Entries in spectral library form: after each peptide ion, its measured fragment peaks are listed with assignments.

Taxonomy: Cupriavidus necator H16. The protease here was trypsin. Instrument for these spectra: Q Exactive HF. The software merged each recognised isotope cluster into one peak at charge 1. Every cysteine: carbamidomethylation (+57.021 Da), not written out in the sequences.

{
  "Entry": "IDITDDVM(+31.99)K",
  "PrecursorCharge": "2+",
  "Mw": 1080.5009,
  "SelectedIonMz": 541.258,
  "ms2": [[110.071, 134], [113.636, 115], [120.081, 333], [129.102, 588, "y1-H2O"], [130.087, 267, "y1-NH3"], [134.765, 111], [136.077, 368], [147.113, 286, "y1"], [152.587, 147], [157.133, 128], [175.119, 261], [183.113, 278], [201.123, 758, "a2"], [210.097, 999], [222.273, 143], [229.118, 809, "b2"], [260.269, 134], [305.270, 125], [310.143, 955, "y2"], [332.109, 341, "TDD internal"], [409.213, 188, "y3"], [503.258, 118], [639.263, 333, "y5"], [740.316, 463, "y6"], [853.393, 336, "y7"], [960.039, 129], [968.424, 293, "y8"]]
}
Assignment confidence: high, 90%